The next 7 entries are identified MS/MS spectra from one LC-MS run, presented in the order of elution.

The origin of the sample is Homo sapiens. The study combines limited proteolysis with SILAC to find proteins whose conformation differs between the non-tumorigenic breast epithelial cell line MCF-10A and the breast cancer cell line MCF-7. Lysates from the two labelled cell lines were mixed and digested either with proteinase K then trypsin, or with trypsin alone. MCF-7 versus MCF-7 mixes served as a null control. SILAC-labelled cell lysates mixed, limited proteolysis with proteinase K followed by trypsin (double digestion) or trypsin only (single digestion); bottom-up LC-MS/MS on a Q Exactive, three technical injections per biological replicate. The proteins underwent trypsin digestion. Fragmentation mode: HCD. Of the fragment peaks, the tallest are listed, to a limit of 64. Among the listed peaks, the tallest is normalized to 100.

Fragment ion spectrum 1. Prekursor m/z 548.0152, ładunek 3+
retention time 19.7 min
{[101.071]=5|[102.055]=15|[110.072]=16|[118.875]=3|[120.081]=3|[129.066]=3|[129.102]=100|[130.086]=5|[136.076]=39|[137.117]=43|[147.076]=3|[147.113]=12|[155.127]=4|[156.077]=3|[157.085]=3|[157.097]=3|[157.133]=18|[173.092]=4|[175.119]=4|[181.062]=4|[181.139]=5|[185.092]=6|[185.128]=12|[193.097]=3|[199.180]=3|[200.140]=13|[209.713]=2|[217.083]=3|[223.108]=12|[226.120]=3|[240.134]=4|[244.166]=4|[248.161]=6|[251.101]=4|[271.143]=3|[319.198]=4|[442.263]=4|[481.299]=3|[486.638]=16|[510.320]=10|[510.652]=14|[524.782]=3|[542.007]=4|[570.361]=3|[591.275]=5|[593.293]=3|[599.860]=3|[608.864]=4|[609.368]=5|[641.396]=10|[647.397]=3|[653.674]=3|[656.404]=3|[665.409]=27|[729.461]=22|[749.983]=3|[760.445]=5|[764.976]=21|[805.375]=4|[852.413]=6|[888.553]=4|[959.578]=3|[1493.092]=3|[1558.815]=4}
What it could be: {"IAKLEKAKAKELATK": "99%"}
Precursor error: +3.0 ppm
Intensity explained: 53%
Organism: Homo sapiens
Residues whose order the peaks leave open: E5-A7, K8-L12
Annotation: [(102.06, "imm(E)"), (129.10, "y1-H2O+"), (130.09, "y1-NH3+"), (147.11, "y1+"), (157.13, "a2+"), (185.13, "b2+"), (248.16, "y2+"), (319.20, "y3+"), (442.26, "int AKLE"), (486.64, "y13+++"), (510.32, "y14+++"), (510.65, "y14+++ M+1"), (542.01, "precursor-H2O+++"), (599.86, "y11-H2O++"), (608.86, "y11++"), (656.40, "y12-H2O++"), (665.41, "y12++"), (729.46, "y13++"), (764.98, "y14++"), (888.55, "y8+")]

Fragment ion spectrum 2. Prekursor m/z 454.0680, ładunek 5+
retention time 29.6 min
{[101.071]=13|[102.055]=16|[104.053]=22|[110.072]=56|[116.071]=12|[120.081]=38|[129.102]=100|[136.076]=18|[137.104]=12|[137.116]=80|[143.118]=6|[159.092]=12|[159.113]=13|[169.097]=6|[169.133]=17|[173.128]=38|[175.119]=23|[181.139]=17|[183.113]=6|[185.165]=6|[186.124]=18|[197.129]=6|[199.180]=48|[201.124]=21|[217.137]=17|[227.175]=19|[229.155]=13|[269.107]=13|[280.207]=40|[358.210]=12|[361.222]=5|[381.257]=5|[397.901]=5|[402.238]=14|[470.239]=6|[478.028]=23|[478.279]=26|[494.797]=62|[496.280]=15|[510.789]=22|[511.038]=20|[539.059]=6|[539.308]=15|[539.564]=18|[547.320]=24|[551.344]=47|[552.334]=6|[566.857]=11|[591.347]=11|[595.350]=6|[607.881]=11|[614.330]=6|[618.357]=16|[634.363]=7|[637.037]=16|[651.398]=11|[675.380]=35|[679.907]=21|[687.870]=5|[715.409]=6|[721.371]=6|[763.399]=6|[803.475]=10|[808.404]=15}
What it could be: {"LLMHGKEVGSIIGKKGESVKR": "99%"}
Precursor error: +2.0 ppm
Intensity explained: 36%
Organism: Homo sapiens
Residues whose order the peaks leave open: G5-V8, G13-K14, E17-K20
Annotation: [(102.06, "imm(E)"), (104.05, "imm(M)"), (110.07, "imm(H)"), (175.12, "y1+"), (199.18, "a2+"), (227.18, "b2+"), (358.21, "b3+"), (402.24, "y7++"), (494.80, "y9++"), (551.34, "y10++"), (591.35, "y17+++"), (607.88, "y11++"), (618.36, "y5+"), (637.04, "y18+++"), (651.40, "y12++"), (675.38, "y6+"), (679.91, "y13++"), (803.48, "y7+")]

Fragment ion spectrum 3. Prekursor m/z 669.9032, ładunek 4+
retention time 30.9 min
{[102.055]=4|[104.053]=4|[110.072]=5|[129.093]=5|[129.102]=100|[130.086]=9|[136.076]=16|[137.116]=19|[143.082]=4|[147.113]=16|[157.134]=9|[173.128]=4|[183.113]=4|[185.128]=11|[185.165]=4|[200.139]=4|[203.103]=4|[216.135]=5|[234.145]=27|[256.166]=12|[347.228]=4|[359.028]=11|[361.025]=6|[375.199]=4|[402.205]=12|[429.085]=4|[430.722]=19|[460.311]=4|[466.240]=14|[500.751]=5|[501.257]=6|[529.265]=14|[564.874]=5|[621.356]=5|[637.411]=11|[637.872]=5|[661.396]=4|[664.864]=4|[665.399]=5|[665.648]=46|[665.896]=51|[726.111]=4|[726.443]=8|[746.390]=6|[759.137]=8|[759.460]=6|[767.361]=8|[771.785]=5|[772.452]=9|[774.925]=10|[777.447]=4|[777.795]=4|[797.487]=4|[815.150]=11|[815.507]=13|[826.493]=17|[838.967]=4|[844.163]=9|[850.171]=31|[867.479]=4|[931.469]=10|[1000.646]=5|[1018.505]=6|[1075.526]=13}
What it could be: {"KASDVHEVRKVLGEKGKNIKIISK": "99%"}
Precursor error: +1.0 ppm
Intensity explained: 65%
Organism: Homo sapiens
Residues whose order the peaks leave open: H6-E7, V8-E14, N18-K20
Annotation: [(102.06, "imm(E)"), (110.07, "imm(H)"), (129.10, "y1-H2O+"), (130.09, "y1-NH3+"), (147.11, "y1+"), (183.11, "b2-NH3+"), (200.14, "b2+"), (216.14, "y2-H2O+"), (234.15, "y2+"), (347.23, "y3+"), (402.21, "b4+"), (460.31, "y4+"), (501.26, "b5+"), (564.87, "y10++"), (621.36, "b17+++"), (637.41, "y17+++"), (637.87, "y23++++"), (665.40, "precursor-H2O++++"), (665.65, "precursor-NH3++++"), (665.90, "precursor-NH3++++ M+1"), (726.11, "y19+++"), (726.44, "y19+++ M+1"), (759.14, "y20+++"), (767.36, "b7+"), (774.93, "b14++"), (777.45, "b21+++"), (797.49, "y21+++"), (815.15, "b22+++"), (826.49, "y22+++"), (838.97, "b15++"), (844.16, "b23+++"), (850.17, "y23+++"), (867.48, "b16++"), (1000.65, "y9+")]

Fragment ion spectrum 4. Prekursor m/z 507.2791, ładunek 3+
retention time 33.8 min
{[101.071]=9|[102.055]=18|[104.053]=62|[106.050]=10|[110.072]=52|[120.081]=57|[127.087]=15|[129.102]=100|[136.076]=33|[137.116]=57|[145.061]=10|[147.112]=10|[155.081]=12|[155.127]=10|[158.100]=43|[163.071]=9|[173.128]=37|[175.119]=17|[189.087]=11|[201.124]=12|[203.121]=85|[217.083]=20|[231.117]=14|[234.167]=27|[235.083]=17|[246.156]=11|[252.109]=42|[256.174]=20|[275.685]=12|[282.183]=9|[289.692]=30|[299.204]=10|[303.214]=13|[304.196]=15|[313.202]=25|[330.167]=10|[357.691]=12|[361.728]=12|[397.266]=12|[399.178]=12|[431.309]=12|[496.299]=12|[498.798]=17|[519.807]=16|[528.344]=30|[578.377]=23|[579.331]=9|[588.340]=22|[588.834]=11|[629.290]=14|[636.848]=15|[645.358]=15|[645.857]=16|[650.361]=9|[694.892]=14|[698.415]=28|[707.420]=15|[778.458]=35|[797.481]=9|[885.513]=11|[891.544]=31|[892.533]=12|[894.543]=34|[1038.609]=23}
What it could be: {"MVNHFIAEFKRK": "99%"}
Precursor error: +1.7 ppm
Intensity explained: 50%
Organism: Homo sapiens
Residues whose order the peaks leave open: none
Annotation: [(102.06, "imm(E)"), (104.05, "imm(M)"), (110.07, "imm(H)"), (120.08, "imm(F)"), (129.10, "y1-H2O+"), (147.11, "y1+"), (203.12, "a2+"), (231.12, "b2+"), (289.69, "y4++"), (303.21, "y2+"), (399.18, "int NHF"), (431.31, "y3+"), (519.81, "y8++"), (578.38, "y4+"), (579.33, "y9-H2O++"), (588.34, "y9++"), (629.29, "b5+"), (636.85, "y10-NH3++"), (645.36, "y10++"), (645.86, "y10++ M+1"), (694.89, "y11++"), (707.42, "y5+"), (778.46, "y6+"), (891.54, "y7+"), (1038.61, "y8+")]

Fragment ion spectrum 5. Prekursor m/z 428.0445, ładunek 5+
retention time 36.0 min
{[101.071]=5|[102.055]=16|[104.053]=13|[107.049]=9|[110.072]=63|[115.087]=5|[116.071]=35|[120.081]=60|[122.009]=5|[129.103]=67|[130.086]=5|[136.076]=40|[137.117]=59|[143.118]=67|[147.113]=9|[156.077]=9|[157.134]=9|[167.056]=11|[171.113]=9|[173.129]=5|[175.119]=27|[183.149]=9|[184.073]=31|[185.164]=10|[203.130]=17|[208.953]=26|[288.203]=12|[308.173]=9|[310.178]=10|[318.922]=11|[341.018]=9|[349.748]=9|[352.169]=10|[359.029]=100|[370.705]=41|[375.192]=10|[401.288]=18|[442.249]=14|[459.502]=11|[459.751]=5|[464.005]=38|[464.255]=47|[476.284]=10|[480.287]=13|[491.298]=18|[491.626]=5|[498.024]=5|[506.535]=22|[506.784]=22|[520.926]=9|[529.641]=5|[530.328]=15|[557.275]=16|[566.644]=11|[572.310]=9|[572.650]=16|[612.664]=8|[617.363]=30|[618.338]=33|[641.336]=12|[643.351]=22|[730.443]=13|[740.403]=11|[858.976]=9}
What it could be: {"LGIHEDSQNRKKLSELLR": "99%"}
Precursor error: +2.3 ppm
Intensity explained: 27%
Organism: Homo sapiens
Residues whose order the peaks leave open: L1-G2, S7-K12
Annotation: [(101.07, "imm(Q)"), (102.06, "imm(E)"), (110.07, "imm(H)"), (143.12, "a2+"), (171.11, "b2+"), (175.12, "y1+"), (288.20, "y2+"), (308.17, "int GIH"), (401.29, "y3+"), (491.30, "y12+++"), (529.64, "y13+++"), (530.33, "y4+"), (572.65, "y14+++"), (617.36, "y5+"), (618.34, "y15+++"), (730.44, "y6+")]

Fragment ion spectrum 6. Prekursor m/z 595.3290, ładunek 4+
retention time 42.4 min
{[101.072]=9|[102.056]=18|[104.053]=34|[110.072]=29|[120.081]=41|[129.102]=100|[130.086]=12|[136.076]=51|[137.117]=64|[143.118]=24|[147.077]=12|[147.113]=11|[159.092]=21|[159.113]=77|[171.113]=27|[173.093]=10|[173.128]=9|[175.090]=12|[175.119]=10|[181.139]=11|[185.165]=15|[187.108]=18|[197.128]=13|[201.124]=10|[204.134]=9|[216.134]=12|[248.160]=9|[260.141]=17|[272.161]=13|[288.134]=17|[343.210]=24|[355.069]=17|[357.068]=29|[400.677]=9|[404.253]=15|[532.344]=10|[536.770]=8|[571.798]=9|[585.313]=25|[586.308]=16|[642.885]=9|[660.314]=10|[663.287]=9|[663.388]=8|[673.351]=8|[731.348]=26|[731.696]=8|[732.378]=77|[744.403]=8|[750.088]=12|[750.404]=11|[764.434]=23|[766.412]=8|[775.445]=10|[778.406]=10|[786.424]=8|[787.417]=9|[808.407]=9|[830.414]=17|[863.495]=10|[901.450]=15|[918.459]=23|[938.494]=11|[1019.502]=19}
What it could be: {"MASRVDAVASKVQTAVTMKGVTK": "99%"}
Precursor error: +2.0 ppm
Intensity explained: 26%
Organism: Homo sapiens
Residues whose order the peaks leave open: M1-D6, S10-A15, G20-V21
Annotation: [(101.07, "imm(Q)"), (104.05, "imm(M)"), (129.10, "y1-H2O+"), (130.09, "y1-NH3+"), (147.11, "y1+"), (175.09, "a2+"), (248.16, "y2+"), (404.25, "y4+"), (532.34, "y5+"), (660.31, "b6+"), (663.39, "y6+"), (731.35, "b7+"), (764.43, "y7+"), (830.41, "b8+"), (863.50, "y8+"), (901.45, "b9+")]

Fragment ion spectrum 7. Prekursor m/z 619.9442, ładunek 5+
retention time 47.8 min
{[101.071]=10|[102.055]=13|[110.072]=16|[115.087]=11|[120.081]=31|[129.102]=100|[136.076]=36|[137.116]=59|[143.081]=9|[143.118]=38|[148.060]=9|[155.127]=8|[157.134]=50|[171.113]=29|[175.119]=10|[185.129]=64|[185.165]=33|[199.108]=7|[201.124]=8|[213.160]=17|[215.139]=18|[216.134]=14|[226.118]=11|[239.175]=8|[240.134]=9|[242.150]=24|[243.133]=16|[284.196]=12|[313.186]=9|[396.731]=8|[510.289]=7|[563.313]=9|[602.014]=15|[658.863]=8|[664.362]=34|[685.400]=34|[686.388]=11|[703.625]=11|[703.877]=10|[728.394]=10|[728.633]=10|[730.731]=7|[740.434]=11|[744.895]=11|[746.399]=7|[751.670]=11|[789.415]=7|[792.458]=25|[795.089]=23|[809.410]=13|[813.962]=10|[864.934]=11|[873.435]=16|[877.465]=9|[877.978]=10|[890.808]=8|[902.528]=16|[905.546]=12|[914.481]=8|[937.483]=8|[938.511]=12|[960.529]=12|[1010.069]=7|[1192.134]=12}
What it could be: {"IAVAAASKPAVEIKQEGDTFYIKTSTTVR picked at isotope +1": "90%"}
Intensity explained: 42%
Organism: Homo sapiens
Residues whose order the peaks leave open: I1-A2, A4-K8, P9-I13, G17-D18, T19-Y21, S25-V28
Annotation: [(101.07, "imm(Q)"), (102.06, "imm(E)"), (120.08, "imm(F)"), (136.08, "imm(Y)"), (157.13, "a2+"), (175.12, "y1+"), (185.13, "b2+"), (242.15, "int AVA"), (284.20, "b3+"), (313.19, "int SKP"), (396.73, "y7++"), (510.29, "int PAVEI"), (563.31, "y5+"), (658.86, "y11++"), (664.36, "y6+"), (730.73, "b21+++"), (744.90, "y13++"), (792.46, "y7+"), (795.09, "y21+++"), (809.41, "y14++"), (864.93, "y15-NH3++"), (873.44, "y15++"), (905.55, "y8+"), (937.48, "y16++"), (1192.13, "y21++")]